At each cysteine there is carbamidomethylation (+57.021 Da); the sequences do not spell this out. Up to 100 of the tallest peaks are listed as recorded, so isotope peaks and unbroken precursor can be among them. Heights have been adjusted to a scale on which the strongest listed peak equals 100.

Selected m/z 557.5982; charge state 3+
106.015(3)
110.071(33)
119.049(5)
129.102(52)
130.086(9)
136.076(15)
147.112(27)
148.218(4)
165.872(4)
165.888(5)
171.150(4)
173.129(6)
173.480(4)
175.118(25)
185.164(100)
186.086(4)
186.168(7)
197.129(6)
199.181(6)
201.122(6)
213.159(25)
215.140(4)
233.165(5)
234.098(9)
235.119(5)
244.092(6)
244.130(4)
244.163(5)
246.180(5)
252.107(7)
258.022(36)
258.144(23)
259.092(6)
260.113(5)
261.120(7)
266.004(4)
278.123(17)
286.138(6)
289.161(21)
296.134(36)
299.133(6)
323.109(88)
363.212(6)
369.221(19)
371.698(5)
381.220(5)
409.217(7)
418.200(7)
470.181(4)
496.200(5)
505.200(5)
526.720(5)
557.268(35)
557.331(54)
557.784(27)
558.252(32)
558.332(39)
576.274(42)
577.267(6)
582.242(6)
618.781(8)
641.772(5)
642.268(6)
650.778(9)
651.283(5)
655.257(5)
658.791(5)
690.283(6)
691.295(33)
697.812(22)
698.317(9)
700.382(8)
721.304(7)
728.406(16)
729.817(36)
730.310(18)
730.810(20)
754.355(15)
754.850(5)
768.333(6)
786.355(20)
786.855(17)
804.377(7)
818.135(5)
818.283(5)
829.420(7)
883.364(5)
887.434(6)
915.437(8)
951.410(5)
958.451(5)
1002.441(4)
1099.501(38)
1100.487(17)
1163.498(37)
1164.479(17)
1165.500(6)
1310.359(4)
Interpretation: VLGTHPDM[Oxidation]IDSAENR
Est. probability: 99%
PTMs: oxidation on M8 | Molecular formula: C68H111N21O26S | Monoisotopic mass: 1669.7730 Da | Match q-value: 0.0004 | Measured neutral mass: 1669.773 Da
Ion assignments: [(185.164, "a2"), (576.274, "y5"), (1099.501, "y10-CH4SO"), (1163.498, "y10"), (729.817, "y13²⁺"), (296.134, "internal GTH"), (691.295, "y6"), (110.071, "imm H"), (213.159, "b2"), (175.118, "y1"), (697.812, "y13-CH4SO²⁺"), (289.161, "y2"), (786.355, "y14²⁺"), (278.123, "internal GTH-H2O"), (786.855, "y14²⁺+i"), (754.355, "y14-CH4SO²⁺"), (698.317, "y13-CH4SO²⁺+i"), (650.778, "y11²⁺"), (618.781, "y11-CH4SO²⁺"), (804.377, "y7"), (418.200, "y3"), (186.168, "a2+i"), (409.217, "internal LGTH"), (721.304, "y13-NH3²⁺"), (642.268, "y11-NH3²⁺"), (582.242, "y10²⁺"), (754.850, "y14-CH4SO²⁺+i"), (641.772, "y11-H2O²⁺"), (951.410, "y8"), (651.283, "y11²⁺+i"), (1002.441, "y9-CH4SO")]

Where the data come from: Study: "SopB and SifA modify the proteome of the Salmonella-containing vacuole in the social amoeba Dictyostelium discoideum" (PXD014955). Organisms in this study: Dictyostelium discoideum and Salmonella enterica subsp. enterica serovar Typhimurium str. 14028S. Recorded for this sample: fraction: gel slice 3. Peptides were generated by digestion with trypsin. Instrument: Q Exactive; fragmentation: HCD.